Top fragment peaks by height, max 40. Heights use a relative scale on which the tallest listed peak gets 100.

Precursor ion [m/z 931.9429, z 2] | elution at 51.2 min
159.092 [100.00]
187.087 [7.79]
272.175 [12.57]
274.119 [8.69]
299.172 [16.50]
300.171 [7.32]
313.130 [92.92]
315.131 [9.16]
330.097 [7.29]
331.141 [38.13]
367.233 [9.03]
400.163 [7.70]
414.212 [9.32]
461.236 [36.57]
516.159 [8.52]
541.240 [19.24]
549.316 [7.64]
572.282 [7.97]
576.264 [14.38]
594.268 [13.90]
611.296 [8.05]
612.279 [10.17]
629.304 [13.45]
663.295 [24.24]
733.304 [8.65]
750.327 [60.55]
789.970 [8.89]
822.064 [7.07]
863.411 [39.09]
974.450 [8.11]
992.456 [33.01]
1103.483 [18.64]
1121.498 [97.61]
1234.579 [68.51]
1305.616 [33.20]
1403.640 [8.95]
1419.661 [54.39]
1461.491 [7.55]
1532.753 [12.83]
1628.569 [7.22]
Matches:
1) GSWLNAIEELSSDNEAK, probability 99%
Modified residues: none
Precursor error: +1.0 ppm
Share of listed intensity explained: 89%
Backbone bonds with an ion: 11 of 16
Labelled peaks: 159.092 is immonium W; 272.175 is internal WL-CO; 274.119 is internal SW; 299.172 is internal LNA; 300.171 is internal WL; 313.130 is b3-H2O; 315.131 is internal NEA; 331.141 is b3; 414.212 is internal WLN; 461.236 is y4; 541.240 is b5-NH3; 576.264 is y5; 611.296 is b6-H2O; 612.279 is b6-NH3; 629.304 is b6; 663.295 is y6; 733.304 is y7-NH3; 750.327 is y7; 863.411 is y8; 974.450 is y9-H2O; 992.456 is y9; 1103.483 is y10-H2O; 1121.498 is y10; 1234.579 is y11; 1305.616 is y12; 1419.661 is y13; 1532.753 is y14

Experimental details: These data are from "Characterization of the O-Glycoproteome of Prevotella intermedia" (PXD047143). Species of origin: Prevotella intermedia ATCC 25611 = DSM 20706. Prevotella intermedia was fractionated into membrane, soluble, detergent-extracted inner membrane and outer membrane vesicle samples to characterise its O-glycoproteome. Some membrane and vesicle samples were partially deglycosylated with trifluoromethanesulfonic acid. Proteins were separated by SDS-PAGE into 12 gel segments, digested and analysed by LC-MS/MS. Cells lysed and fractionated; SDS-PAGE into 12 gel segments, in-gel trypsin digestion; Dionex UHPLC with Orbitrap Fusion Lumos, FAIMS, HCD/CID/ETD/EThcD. Sample conditions: strain: ATCC 25611. Digested with trypsin. The instrument used was Orbitrap Fusion Lumos.